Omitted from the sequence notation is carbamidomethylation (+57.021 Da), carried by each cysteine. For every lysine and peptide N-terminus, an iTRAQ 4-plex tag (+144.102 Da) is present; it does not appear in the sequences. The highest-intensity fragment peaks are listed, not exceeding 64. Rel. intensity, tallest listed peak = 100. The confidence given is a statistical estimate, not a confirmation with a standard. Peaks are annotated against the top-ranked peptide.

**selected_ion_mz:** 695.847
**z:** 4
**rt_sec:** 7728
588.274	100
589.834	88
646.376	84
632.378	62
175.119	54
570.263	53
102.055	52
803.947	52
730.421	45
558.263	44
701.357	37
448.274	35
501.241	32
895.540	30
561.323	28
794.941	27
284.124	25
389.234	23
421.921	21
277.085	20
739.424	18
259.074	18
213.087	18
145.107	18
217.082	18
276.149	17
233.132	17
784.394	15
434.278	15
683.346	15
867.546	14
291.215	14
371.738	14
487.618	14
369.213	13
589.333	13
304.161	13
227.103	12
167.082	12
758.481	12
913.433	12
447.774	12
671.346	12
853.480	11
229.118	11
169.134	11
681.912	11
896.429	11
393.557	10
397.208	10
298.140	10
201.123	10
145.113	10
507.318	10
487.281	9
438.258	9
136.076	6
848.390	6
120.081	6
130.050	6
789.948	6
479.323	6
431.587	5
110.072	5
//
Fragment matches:
y1 +R: 175.119
y2 +E: 304.161
b1 +M: 276.149
b2 +L: 389.234
b4 +PK: 758.481
b5 +H: 895.540
b5++: 448.274
b7++ +PE: 561.323
b8++ +G: 589.834
b8+++: 393.557
b9++ +I: 646.376
b11++ +VS: 739.424
b12++ +E: 803.947
b13++ +V: 853.480
y4-H3PO4: 501.241
y5-H3PO4: 588.274
y6-H3PO4: 701.357
y7-H3PO4: 848.390
b11-H2O++: 730.421
b12-H2O++: 794.941
a5: 867.546
p-H3PO4++++: 671.346
int. LS: 201.123
int. SE: 217.082
int. PE: 227.103
int. EV: 229.118
int. EM[+15.9949]-H2O: 259.074
int. EM[+15.9949]: 277.085
int. PEG: 284.124
int. PEGI: 397.208
int. PKH: 507.318
immonium E: 102.055
immonium H: 110.072
Likeliest peptide: MLPKHPEGIVSEVEM[+15.9949]LSS[+79.9663]QER (confidence 0.90); MLPKHPEGIVSEVEM[+15.9949]LS[+79.9663]SQER (confidence 0.05)
Mods: oxidation on M15 and phosphorylation on S18
Chemical formula: C110[13C]6H195N30[15N]2O40PS2
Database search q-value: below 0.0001

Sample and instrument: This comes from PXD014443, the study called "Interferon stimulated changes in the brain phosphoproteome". Taxon: Mus musculus. Proteolysis: trypsin. The instrument was Q Exactive.